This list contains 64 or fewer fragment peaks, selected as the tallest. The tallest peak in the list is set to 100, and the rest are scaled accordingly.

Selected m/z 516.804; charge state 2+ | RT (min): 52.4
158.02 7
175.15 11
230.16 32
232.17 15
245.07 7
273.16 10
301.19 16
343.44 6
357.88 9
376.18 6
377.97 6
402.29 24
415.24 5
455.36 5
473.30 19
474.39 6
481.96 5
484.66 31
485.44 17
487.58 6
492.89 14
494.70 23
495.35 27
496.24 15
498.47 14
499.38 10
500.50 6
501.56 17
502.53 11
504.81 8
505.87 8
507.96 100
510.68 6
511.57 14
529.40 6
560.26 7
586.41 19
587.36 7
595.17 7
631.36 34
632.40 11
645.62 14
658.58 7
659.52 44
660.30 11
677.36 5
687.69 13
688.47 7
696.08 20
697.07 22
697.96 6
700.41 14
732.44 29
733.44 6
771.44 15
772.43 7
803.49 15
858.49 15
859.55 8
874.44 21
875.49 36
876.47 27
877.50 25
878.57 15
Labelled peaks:
158.02  y1-NH3
175.15  y1
245.07  y2-NH3
273.16  a1
301.19  b1
402.29  b2
455.36  b3-H2O
473.30  b3
474.39  b3 M+1
507.96  prec-H2O++
560.26  y5
586.41  b4
587.36  b4 M+1
631.36  y6
632.40  y6 M+1
700.41  b5
732.44  y7
733.44  y7 M+1
771.44  b6
772.43  b6 M+1
858.49  b7
859.55  b7 M+1
Best match: (tmt)-ATAINASR (99%)
Mods: a TMT 6/10/11-plex tag on the N-terminus | Chemical formula: C40[13C]4H78N13[15N]O14 | Bond coverage: 7 of 7 | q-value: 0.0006 | Source protein: Ral GTPase-activating protein subunit alpha-1 (RALGAPA1, Q6GYQ0) | Protein positions: 1974-1981 | Taxon: Homo sapiens | Measured neutral mass: 1031.593 Da | Order not fixed by the main ion series: none

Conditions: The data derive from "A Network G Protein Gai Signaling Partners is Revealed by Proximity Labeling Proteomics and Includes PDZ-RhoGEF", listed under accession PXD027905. The sample comes from Homo sapiens. Enzymatic digestion was performed using trypsin. Spectra were recorded on Orbitrap Fusion using CID fragmentation. The fragment scans are low resolution (about ±0.5 m/z).